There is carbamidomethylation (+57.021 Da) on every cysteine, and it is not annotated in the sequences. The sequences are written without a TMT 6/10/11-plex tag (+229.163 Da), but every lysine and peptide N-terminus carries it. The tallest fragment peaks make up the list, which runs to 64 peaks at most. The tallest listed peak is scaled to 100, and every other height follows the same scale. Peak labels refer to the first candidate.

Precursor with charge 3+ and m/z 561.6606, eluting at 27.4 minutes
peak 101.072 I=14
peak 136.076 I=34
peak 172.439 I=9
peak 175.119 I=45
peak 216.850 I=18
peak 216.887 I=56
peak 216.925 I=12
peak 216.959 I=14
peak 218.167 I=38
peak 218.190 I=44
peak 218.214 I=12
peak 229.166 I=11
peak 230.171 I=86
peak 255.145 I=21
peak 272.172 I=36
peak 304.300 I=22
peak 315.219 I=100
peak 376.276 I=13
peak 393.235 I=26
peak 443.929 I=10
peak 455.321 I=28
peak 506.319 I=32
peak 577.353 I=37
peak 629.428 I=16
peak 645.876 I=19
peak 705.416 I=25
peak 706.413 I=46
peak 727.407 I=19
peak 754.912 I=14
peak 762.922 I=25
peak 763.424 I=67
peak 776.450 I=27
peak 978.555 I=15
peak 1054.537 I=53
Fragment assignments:
315.22 y3 2+
230.17 cleaved tag
1054.54 b7
706.41 b8 2+
175.12 y1
577.35 b3
272.17 y2
136.08 imm Y
506.32 b2
455.32 int. KP
776.45 b5
393.24 b1
705.42 b4
255.15 y2-NH3
645.88 y9 2+
629.43 y3
978.56 y6
101.07 imm Q
Suggested sequence: YIAQAYDKPR [0.99]
PTMs: only the fixed ones
Chemical formula: C72[13C]8H125N17[15N]2O20
Matched intensity: 63%
From protein: Heat shock protein 75 kDa, mitochondrial (Trap1, Q5XHZ0)
Protein positions: 319-328
Protein's organism: Rattus norvegicus
Neutral mass: 1681.960 Da

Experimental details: The sample was taken from Rattus norvegicus. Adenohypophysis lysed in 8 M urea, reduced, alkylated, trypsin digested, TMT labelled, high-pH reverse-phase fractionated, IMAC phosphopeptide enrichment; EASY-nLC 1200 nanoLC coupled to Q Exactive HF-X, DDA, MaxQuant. Recorded for this sample: material: adenohypophysis; multiplexed conditions: negative control and GnRH (gonadorelin) treated. The protease used was trypsin. Fragmentation type: HCD.